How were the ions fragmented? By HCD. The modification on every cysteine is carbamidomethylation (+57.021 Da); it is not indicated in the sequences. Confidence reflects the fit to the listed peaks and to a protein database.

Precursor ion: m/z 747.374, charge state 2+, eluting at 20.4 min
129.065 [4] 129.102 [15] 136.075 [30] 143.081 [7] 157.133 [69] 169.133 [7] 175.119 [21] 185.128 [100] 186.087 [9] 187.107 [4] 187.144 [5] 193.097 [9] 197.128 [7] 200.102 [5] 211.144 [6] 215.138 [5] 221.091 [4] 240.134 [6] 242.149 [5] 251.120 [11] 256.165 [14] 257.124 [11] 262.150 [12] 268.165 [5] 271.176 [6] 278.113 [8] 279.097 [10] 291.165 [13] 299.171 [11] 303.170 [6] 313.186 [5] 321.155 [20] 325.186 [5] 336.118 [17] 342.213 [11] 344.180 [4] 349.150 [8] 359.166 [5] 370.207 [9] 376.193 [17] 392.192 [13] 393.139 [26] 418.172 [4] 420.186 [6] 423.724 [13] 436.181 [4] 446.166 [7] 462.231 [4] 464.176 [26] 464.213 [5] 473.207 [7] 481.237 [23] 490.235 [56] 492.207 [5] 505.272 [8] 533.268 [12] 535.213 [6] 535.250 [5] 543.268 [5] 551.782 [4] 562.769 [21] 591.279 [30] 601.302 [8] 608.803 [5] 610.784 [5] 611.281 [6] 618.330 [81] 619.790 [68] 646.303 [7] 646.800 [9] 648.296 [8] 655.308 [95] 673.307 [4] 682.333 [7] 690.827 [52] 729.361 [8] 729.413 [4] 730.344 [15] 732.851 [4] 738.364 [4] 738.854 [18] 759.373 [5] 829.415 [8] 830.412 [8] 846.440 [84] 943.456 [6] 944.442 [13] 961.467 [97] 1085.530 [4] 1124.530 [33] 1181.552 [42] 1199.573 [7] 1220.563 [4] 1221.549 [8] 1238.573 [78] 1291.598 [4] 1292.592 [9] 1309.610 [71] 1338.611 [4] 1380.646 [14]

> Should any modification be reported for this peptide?
Negative.

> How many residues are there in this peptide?
14 amino acid residues.

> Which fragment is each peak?
y1 175.119; y2 262.150; y3 376.193; y4 490.235; y5 618.330; y7 846.440; y7++ 423.724; y8 961.467; y8++ 481.237; y9 1124.530; y9++ 562.769; y10 1181.552; y10++ 591.279; y11 1238.573; y11++ 619.790; y12 1309.610; y12++ 655.308; y13 1380.646; y13++ 690.827; b2 185.128; b3 256.165; b4 313.186; b5 370.207; b6 533.268; b7 648.296; y3-NH3 359.166; y4-NH3 473.207; y5-NH3 601.302; y6-NH3 730.344; y7-NH3 829.415; y8-H2O 943.456; y8-NH3 944.442; y11-H2O 1220.563; y11-NH3 1221.549; y11-H2O++ 610.784; y11-NH3++ 611.281; y12-H2O 1291.598; y12-NH3 1292.592; y12-H2O++ 646.303; y12-NH3++ 646.800; b8-H2O 729.361; a2 157.133; a5 342.213; a6 505.272; prec-H2O++ 738.364; prec-NH3++ 738.854; AG internal 129.065; AA internal 143.081; AGG internal 186.087; GY-CO internal 193.097; AAG internal 200.102; GY internal 221.091; AAGG internal 257.124; GGY internal 278.113; YD internal 279.097; GYD internal 336.118; AGGY internal 349.150; GGYD internal 393.139; Y immonium 136.075; y7-NH3 isotope 830.412

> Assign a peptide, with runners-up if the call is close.
LAAGGYDVEKNNSR
Probability correct: 99%
Other contenders: n/a